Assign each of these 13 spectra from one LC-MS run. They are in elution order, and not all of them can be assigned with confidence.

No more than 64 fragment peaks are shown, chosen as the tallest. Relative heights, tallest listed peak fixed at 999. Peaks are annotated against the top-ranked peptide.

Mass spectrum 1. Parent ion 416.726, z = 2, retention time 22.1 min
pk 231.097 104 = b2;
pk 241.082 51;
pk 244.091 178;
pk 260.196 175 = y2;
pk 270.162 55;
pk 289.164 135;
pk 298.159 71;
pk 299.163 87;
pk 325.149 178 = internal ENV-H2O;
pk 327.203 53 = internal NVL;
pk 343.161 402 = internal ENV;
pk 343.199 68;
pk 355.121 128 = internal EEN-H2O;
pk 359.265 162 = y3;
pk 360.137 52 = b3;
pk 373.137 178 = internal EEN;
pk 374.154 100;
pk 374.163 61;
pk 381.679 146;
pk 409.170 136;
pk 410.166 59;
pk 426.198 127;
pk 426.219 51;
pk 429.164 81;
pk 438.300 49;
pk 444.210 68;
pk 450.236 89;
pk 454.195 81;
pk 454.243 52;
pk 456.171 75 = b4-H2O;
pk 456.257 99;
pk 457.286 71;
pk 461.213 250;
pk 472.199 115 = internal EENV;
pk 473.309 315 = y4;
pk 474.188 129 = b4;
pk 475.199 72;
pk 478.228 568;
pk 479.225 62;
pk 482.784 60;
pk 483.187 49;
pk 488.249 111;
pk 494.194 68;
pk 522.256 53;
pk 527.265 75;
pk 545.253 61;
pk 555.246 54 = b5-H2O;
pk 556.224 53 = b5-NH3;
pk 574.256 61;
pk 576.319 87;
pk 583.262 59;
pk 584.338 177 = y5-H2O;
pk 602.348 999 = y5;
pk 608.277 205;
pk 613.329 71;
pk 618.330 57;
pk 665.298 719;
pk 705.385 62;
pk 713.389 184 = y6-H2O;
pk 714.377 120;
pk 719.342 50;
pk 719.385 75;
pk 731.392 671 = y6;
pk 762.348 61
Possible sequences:
* TEENVLK 99%

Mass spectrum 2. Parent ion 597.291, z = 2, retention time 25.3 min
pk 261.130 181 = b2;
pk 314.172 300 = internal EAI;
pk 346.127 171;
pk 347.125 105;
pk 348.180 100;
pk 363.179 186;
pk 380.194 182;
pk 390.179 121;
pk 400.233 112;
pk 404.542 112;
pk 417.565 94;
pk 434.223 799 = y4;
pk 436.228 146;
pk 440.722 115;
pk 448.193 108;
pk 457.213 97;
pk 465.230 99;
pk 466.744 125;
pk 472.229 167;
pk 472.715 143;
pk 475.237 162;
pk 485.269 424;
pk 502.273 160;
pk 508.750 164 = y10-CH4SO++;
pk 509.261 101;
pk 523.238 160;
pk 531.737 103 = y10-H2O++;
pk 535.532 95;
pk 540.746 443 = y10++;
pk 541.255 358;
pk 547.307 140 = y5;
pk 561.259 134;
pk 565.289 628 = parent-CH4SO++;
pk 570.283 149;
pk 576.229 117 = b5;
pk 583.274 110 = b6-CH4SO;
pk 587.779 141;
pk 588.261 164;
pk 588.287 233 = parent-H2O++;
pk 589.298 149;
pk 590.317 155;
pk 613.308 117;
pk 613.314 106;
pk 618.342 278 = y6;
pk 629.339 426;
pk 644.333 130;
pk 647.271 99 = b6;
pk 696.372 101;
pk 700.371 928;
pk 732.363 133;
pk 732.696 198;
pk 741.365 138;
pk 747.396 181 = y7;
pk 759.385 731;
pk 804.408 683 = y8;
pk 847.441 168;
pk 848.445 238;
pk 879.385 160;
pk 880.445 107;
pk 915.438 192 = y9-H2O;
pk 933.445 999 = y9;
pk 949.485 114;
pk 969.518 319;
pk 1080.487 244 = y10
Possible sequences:
* LM(+15.99)EGEAITEGK 99%

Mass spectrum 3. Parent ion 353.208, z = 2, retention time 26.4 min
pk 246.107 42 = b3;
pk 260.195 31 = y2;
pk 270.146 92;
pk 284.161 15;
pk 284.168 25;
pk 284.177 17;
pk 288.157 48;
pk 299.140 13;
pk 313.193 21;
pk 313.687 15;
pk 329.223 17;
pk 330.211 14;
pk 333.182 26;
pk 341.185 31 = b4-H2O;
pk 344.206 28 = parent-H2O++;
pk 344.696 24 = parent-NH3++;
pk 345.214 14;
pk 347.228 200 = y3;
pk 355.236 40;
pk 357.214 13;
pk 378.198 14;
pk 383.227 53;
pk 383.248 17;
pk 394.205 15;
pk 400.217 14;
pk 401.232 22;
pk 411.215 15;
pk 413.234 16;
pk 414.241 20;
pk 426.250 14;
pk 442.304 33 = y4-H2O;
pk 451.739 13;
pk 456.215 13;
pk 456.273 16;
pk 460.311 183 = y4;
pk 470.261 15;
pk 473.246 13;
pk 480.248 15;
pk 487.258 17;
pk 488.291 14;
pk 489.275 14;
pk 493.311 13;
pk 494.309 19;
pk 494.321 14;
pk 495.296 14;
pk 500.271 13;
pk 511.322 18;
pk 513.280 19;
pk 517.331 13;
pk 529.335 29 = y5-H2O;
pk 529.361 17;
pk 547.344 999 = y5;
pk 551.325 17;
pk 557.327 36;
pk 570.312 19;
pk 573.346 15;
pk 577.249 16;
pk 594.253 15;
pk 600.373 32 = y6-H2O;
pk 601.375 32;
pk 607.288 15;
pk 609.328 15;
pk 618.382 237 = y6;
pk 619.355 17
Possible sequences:
* SASLSLK 90%

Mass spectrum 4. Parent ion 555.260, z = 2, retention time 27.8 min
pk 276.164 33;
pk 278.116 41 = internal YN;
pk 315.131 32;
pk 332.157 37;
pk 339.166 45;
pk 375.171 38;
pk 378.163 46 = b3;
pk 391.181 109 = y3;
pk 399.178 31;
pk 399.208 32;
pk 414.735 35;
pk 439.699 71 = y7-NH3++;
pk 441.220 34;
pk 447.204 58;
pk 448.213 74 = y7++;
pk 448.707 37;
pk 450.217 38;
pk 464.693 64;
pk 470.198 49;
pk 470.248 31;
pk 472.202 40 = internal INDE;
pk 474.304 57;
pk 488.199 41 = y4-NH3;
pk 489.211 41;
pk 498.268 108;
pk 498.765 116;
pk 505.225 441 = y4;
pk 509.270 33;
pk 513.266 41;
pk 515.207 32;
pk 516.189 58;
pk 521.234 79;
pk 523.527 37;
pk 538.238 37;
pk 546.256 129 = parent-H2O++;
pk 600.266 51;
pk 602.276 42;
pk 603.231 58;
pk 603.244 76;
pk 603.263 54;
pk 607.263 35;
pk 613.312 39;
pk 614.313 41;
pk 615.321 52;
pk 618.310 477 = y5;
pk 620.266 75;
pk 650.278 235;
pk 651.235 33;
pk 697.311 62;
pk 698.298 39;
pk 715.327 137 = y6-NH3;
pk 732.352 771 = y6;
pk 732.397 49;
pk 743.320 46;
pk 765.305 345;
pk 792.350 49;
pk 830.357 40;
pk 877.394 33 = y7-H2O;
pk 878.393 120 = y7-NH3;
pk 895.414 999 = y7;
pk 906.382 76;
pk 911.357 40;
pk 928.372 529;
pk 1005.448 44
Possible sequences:
* DVYNINDEK 99%

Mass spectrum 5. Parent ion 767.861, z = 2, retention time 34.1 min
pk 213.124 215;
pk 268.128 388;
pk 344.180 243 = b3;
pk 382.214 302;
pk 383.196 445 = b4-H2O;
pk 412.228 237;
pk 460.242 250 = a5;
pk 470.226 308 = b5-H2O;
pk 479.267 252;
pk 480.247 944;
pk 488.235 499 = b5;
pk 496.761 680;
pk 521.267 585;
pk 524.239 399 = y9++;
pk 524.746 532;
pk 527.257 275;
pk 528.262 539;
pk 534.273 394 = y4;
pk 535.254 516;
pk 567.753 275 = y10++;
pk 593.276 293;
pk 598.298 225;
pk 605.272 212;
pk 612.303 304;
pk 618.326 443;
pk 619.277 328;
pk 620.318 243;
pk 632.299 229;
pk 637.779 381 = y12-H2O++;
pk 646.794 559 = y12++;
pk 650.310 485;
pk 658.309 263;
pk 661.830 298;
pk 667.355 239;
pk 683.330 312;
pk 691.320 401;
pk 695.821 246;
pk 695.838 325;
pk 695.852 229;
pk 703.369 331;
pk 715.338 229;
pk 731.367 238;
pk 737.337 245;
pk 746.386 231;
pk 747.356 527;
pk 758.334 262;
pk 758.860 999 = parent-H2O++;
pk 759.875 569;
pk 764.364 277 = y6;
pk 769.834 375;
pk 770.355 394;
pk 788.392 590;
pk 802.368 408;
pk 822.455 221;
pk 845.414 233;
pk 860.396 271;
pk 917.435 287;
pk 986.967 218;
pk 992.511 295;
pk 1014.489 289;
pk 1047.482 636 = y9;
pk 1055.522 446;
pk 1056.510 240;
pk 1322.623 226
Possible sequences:
* LETGSPADTEMDIR 90%

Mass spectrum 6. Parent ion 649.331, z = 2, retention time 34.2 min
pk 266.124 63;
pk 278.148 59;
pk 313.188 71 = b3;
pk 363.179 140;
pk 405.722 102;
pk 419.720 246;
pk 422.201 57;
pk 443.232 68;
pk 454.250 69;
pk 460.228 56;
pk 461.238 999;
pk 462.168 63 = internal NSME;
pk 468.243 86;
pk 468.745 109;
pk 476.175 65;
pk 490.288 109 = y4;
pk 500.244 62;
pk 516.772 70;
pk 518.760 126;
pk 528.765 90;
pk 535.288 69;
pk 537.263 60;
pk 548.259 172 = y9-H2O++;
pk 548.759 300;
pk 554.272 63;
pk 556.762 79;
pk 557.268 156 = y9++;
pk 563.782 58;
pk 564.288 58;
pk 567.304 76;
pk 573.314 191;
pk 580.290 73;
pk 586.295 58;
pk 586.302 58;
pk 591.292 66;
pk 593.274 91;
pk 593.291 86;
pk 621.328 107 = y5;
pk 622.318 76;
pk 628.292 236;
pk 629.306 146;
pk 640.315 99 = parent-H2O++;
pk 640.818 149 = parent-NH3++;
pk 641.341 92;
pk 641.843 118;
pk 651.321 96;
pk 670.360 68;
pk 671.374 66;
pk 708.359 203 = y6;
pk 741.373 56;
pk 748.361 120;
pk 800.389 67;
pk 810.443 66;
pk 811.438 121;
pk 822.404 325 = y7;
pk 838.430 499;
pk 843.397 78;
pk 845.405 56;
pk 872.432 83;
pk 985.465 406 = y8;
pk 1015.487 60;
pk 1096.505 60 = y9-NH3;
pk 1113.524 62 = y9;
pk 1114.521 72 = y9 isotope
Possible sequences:
* AIQYNSMEITK 99%

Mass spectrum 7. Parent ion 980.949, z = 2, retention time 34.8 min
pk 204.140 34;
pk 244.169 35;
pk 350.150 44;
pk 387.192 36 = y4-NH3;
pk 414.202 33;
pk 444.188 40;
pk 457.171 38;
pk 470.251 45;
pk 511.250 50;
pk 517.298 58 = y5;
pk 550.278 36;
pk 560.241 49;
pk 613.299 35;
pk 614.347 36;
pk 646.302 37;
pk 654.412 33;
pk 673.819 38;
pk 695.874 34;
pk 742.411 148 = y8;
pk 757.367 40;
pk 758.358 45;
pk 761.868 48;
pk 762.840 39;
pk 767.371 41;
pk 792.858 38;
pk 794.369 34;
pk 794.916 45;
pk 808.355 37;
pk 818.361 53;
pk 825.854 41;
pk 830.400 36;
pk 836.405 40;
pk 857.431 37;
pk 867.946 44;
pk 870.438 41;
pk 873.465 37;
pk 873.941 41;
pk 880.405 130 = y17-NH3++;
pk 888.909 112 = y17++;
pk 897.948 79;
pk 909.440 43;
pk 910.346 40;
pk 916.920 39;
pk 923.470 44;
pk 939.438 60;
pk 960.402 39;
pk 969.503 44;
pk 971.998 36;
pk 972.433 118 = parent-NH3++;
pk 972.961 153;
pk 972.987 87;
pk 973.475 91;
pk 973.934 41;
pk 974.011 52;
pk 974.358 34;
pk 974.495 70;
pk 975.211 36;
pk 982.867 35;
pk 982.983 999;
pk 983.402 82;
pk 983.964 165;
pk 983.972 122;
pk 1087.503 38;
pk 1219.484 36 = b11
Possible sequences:
* SPQGQFTEDDNPGALAEGK 60%

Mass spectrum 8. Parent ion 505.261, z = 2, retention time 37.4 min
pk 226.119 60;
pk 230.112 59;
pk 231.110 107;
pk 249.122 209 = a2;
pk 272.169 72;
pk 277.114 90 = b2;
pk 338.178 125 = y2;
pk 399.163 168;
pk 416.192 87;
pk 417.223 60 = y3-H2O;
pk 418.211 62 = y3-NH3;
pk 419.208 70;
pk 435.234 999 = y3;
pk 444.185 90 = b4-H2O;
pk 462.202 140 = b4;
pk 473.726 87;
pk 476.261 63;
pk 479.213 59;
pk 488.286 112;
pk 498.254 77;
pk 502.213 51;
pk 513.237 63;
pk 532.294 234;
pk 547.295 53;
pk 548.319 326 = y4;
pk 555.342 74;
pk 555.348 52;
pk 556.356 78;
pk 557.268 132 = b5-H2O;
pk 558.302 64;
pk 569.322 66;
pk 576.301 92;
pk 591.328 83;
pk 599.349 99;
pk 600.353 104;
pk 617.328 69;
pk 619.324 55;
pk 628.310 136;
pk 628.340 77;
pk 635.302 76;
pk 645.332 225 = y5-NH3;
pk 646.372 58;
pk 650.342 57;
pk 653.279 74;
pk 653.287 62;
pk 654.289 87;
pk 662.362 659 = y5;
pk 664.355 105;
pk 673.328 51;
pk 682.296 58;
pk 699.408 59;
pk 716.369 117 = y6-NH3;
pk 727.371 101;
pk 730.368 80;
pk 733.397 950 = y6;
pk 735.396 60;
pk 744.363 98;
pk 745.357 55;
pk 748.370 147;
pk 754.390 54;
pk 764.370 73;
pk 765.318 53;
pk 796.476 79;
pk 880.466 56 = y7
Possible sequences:
* EFANLPYR 99%

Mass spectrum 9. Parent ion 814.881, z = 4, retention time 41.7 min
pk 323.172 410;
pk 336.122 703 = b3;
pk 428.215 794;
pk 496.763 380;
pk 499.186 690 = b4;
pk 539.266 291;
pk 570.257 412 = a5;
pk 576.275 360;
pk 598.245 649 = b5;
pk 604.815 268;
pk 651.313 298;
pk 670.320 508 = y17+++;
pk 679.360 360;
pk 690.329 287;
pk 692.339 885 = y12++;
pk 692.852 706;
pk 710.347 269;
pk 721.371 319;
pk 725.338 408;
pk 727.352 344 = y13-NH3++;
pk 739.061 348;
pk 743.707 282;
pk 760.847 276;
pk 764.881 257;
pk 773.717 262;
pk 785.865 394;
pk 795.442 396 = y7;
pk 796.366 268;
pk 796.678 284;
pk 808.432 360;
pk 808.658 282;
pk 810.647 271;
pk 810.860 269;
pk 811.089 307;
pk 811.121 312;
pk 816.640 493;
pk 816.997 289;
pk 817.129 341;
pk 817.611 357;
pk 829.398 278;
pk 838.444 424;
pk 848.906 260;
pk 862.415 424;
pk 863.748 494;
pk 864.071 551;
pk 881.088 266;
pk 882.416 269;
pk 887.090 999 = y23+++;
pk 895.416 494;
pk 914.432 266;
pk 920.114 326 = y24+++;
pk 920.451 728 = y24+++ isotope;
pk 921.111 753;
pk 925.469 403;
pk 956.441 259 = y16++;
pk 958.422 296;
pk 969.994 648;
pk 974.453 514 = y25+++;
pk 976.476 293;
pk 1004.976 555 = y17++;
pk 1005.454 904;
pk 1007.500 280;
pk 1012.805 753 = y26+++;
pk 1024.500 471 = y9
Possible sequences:
* GYDYVASQNHIPYYDSPYVNDPHDVSIK 90%

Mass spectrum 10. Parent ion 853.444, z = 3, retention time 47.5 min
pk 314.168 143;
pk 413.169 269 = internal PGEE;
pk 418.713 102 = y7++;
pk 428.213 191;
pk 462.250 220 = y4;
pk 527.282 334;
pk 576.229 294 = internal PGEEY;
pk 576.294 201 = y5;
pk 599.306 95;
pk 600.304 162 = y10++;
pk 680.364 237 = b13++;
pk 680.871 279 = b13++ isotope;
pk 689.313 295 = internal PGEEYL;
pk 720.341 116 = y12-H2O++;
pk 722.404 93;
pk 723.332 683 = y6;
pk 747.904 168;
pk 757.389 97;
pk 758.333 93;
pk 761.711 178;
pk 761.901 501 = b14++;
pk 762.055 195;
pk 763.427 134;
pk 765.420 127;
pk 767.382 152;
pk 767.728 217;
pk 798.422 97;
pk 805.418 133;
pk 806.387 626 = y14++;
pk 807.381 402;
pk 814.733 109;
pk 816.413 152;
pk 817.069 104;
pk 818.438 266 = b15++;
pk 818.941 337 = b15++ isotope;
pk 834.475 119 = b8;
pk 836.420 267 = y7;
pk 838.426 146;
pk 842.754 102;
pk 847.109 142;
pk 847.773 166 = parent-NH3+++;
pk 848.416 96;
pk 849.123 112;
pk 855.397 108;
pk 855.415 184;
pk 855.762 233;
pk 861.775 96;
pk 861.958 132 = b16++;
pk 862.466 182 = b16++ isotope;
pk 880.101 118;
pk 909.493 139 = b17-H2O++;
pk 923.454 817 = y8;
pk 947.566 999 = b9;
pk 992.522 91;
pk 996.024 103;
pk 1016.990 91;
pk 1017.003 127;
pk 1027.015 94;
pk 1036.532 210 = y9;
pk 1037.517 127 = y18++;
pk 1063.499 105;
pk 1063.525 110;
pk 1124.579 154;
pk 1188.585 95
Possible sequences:
* VAVQSLHVIPGEEYLSLM(+15.99)NTDVK 90%

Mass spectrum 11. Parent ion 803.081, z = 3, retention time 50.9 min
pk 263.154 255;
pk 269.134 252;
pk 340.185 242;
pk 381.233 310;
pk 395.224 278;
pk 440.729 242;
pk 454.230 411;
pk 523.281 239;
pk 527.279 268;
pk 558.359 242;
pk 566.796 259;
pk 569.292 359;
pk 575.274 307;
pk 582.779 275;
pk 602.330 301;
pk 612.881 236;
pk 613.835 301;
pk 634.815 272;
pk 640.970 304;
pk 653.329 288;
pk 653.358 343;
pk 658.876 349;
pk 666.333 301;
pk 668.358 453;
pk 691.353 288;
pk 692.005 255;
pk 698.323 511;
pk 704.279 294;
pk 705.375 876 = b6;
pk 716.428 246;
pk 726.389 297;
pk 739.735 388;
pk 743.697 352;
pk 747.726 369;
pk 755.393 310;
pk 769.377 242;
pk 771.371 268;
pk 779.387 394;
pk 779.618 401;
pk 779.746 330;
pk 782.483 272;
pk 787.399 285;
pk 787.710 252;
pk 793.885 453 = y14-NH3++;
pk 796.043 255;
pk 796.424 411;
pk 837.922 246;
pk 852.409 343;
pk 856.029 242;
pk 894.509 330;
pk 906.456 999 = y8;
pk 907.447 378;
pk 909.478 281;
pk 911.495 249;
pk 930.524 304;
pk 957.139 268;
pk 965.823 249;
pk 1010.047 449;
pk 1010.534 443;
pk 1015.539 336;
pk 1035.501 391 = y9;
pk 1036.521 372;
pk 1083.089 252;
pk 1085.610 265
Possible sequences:
* VVYTELVPEITQEPDYEAALK 60%

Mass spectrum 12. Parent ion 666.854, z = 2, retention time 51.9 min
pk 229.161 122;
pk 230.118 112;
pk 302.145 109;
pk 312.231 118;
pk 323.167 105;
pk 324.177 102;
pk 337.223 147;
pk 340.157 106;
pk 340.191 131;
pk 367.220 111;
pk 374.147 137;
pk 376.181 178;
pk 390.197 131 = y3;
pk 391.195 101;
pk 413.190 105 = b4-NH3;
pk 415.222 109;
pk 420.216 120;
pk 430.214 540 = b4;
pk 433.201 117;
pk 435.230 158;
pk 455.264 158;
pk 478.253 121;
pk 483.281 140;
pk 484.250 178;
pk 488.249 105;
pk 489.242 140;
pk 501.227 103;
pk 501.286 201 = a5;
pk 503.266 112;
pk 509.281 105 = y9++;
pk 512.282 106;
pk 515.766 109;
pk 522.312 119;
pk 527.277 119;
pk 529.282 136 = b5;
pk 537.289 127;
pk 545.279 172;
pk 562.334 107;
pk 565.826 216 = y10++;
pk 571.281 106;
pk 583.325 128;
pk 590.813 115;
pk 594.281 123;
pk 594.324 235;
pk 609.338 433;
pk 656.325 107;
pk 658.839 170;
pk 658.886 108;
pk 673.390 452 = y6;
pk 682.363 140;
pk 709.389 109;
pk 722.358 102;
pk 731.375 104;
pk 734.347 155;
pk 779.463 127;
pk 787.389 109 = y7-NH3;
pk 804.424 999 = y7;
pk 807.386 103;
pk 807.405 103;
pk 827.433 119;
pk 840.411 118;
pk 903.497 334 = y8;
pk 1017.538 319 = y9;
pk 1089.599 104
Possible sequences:
* AMLNVMGLIENK 99%

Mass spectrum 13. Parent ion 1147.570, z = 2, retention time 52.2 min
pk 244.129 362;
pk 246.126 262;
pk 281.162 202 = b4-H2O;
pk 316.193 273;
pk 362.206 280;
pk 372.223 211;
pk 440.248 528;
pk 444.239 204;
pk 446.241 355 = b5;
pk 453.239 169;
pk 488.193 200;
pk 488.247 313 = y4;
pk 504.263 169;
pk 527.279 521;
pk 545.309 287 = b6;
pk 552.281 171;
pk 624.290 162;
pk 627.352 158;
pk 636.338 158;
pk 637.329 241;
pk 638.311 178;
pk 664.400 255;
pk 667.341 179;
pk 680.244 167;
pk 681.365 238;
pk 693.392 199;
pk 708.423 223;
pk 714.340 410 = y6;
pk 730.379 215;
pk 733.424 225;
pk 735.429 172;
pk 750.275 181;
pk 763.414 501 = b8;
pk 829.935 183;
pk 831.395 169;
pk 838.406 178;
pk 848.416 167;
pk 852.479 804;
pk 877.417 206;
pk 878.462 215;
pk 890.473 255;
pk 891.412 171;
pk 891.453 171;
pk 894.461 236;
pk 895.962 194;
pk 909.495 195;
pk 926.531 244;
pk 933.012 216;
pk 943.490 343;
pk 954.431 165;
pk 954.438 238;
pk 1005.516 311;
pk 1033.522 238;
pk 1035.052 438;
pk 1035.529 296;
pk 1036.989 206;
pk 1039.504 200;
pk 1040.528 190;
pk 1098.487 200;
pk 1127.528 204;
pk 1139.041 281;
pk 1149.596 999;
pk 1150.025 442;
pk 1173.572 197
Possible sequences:
* VGAAFVFAPSVEEIYPEPDTR 90%

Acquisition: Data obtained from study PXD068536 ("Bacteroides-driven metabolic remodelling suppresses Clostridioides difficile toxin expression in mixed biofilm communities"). Biological source: Phocaeicola dorei CL02T00C15. The study asks how Bacteroides species change Clostridioides difficile toxin expression in mixed biofilms. Proteomics compares Phocaeicola (Bacteroides) dorei biofilms grown alone with biofilms co-cultured with C. difficile, three biological replicates each. The proteins underwent trypsin digestion. The experiment used timsTOF Pro as its mass spectrometer.